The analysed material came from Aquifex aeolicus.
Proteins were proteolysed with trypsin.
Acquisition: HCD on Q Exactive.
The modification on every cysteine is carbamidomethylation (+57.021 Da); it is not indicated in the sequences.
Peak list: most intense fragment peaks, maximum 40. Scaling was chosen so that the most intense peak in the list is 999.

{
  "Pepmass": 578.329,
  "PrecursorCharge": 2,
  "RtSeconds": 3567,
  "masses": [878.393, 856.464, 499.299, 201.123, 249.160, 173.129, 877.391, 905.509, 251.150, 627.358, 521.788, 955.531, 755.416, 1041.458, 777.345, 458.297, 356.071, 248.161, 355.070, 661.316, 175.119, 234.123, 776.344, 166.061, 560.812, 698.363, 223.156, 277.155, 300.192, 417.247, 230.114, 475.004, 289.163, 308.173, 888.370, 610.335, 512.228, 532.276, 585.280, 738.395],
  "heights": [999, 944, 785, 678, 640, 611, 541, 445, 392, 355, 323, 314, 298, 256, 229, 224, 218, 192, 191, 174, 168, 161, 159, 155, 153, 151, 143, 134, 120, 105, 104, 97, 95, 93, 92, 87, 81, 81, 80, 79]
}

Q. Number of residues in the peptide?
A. The peptide is 10 residues long.

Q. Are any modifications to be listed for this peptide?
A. No, nothing to report.

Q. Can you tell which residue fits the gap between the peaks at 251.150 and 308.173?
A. The distance between the peaks is 57.023, which fits the residue mass of glycine (G), 57.021.

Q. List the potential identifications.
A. LHGINYPITK, firm, 99%

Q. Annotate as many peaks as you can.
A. 248.161 = y2, 458.297 = y4, 905.509 = y8, 521.788 = y9++, 251.150 = b2, 308.173 = b3, 698.363 = b6, 223.156 = a2
Probable second peptide in the scan: LYTDEDLER (2+), giving 175.119 = y1, 277.155 = b2, 417.247 = y3, 532.276 = y4, 661.316 = y5, 776.344 = y6, 877.391 = y7